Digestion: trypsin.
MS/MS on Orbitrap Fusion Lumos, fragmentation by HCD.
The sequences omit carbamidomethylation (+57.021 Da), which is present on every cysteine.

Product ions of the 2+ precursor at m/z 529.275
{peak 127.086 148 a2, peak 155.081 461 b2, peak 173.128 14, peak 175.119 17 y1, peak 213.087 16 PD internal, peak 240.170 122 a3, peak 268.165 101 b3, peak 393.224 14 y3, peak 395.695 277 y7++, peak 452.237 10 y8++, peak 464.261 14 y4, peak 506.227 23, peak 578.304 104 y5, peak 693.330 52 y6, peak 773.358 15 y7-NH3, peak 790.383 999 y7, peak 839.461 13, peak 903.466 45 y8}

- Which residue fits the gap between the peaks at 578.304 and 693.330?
  Gap 115.026: aspartate (D), residue mass 115.027.

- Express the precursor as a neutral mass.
  1056.535 Da, found by subtracting 1.00728 from the m/z and multiplying the difference by 2.

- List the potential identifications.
  1) GPIPDNAAFR	near certain

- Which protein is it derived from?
  MDIS1-interacting receptor like kinase 2 (MIK2, Q8VZG8), residues 660 to 669 (not unique: other genes encoding it, 4).

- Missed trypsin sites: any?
  Zero.